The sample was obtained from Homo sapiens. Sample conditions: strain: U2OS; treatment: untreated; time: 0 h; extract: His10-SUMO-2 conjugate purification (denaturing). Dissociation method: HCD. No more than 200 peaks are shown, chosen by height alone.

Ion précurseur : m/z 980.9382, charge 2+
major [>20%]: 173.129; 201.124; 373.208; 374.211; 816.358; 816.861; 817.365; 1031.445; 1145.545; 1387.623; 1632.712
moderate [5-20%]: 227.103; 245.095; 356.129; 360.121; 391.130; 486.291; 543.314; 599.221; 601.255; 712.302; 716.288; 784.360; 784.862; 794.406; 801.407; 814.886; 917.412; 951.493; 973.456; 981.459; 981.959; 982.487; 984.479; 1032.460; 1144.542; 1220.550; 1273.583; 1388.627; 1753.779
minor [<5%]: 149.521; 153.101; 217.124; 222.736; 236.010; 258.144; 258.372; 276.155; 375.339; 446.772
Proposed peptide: TVEPM[Oxidation]DQLDDEEGLPEK
Match confidence: 99%
Modifications: oxidation on M5
Calculated monoisotopic mass: 1959.8619 Da
Matched intensity: 75%
Precursor neutral mass: 1959.862 Da
Assignments:
y2: 276.16
y3: 373.21
y4: 486.29
y5: 543.31
y7: 801.41
y9: 1031.45
y10: 1144.54
y12: 1387.62
y14++: 816.36
b2: 201.12
y2-H2O: 258.14
y14-CH4SO++: 784.36
b9-CH4SO: 981.46
a2: 173.13
internal-EP: 227.10
internal-PM[Oxidation]: 245.10
internal-PM[Oxidation]D: 360.12
internal-M[Oxidation]DQ: 391.13
internal-PM[Oxidation]DQLD: 716.29
y3 isotope: 374.21
y14++ isotope: 816.86
y14++ 2nd isotope: 817.37
y10 isotope: 1145.55
y12 isotope: 1388.63